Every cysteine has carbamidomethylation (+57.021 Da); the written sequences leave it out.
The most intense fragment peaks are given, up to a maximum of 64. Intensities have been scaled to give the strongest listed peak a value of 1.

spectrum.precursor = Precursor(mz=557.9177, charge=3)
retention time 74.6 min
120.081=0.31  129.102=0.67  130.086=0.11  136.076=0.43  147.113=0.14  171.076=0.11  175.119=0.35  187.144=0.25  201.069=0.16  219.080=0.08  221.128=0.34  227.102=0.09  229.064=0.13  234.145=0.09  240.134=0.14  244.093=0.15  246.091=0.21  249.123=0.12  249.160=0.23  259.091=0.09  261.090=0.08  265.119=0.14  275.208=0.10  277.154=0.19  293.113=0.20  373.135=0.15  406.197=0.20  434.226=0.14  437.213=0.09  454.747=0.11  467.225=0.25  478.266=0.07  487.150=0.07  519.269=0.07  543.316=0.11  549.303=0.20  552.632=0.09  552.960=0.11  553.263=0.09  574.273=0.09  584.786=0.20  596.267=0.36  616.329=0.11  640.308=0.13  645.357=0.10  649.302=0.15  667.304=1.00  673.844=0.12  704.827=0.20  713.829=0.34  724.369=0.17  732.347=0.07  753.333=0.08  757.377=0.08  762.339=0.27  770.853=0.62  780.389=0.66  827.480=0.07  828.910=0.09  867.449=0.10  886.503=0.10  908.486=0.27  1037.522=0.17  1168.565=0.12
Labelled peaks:
- 175.119: y1 +R
- 467.225: y3 +YE
- 596.267: y4 +E
- 667.304: y5 +A
- 780.389: y6 +I
- 908.486: y7 +K
- 454.747: y7++
- 1037.522: y8 +E
- 519.269: y8++
- 1168.565: y9 +M
- 584.786: y9++
- 649.302: y10++ +E
- 713.829: y11++ +E
- 770.853: y12++ +N
- 246.091: b2 +MN
- 640.308: y10-H2O++
- 704.827: y11-H2O++
- 762.339: y12-NH3++
- 229.064: b2-NH3
- 487.150: b4-NH3
- 244.093: internal NE
- 259.091: internal EE
- 261.090: internal EM
- 265.119: internal EY-CO
- 293.113: internal EY
- 373.135: internal NEE
- 136.076: imm Y
Sequences that fit:
#1 MNEEMEKIAEYER [99%]
Theoretical neutral mass: 1670.7280 Da | Mass error: +1.9 ppm | Intensity explained: 56% | Cleavages seen: 11 of 12 | Source protein: Coiled-coil domain-containing protein 9 (CCDC9, Q9Y3X0) | Observed mass: 1670.731 Da | Order not shown by the fragments: Y11-E12

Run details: The origin of the sample is Homo sapiens. Protein interactome samples (immunoprecipitation and other strategies) from HEK293T cells, digested and analysed by LC-MS/MS on a Q Exactive. Conditions of this sample: strain: HEK293T; material: cells. Protease for the digest: trypsin. Method used for fragmentation: HCD.